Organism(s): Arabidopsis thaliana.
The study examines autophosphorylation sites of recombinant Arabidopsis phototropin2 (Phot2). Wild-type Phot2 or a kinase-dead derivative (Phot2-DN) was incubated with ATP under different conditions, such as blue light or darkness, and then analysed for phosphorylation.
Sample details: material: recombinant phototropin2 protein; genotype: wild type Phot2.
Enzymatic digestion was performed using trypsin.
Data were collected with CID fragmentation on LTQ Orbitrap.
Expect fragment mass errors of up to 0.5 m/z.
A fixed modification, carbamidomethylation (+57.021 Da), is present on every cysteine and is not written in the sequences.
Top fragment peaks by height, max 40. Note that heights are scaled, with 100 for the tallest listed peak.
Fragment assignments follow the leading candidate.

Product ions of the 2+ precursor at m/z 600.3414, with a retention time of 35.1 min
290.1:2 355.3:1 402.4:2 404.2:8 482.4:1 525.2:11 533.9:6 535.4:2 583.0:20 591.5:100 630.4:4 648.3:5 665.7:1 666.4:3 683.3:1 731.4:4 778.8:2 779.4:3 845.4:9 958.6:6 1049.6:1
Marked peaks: 290.1 is y2 +RD, 404.2 is y3 +N, 630.4 is y5 +LL, 731.4 is y6 +T, 845.4 is y7 +N, 958.6 is y8 +I, 355.3 is b3 +QLI, 533.9 is b9(2+), 666.4 is b6-NH3, 779.4 is b7-NH3, 1049.6 is b9-NH3, 591.5 is precursor-H2O(2+)
Sequence: QLINTLLNRD (confidence 0.99)
Mods: none | Elemental formula: C51H90N16O17 | Error: +1.1 ppm | Bond coverage: 7 of 9 | Observed mass: 1198.668 Da | Stretches of unproven order: Q1-L2